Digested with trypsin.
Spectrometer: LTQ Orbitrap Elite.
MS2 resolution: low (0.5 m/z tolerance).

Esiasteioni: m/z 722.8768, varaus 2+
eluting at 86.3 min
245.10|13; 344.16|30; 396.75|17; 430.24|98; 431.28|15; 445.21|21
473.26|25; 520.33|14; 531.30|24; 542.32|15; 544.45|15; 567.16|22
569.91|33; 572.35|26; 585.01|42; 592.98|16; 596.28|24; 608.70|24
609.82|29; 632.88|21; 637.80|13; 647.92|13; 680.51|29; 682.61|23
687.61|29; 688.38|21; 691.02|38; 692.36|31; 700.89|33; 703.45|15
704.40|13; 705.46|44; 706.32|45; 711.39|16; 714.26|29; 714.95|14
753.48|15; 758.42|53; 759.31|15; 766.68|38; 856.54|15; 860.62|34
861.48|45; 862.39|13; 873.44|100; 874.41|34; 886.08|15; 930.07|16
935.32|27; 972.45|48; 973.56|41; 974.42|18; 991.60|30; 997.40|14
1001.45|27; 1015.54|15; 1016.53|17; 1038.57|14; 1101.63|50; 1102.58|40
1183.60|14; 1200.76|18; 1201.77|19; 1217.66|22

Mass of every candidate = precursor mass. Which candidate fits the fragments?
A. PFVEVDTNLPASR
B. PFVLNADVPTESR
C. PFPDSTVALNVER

Candidate A: PFVEVDTNLPASR. A count of matched b and y ions gives 13 for A, 8 for B and 3 for C.

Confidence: 0.99
What each peak is: 430.24 -> y4 | 758.42 -> y7 | 873.44 -> y8 | 972.45 -> y9 | 1101.63 -> y10 | 1200.76 -> y11 | 245.10 -> b2 | 344.16 -> b3 | 473.26 -> b4 | 572.35 -> b5 | 1015.54 -> b9 | 1183.60 -> b11 | 445.21 -> a4 | 431.28 -> y4 isotope | 759.31 -> y7 isotope | 874.41 -> y8 isotope | 1102.58 -> y10 isotope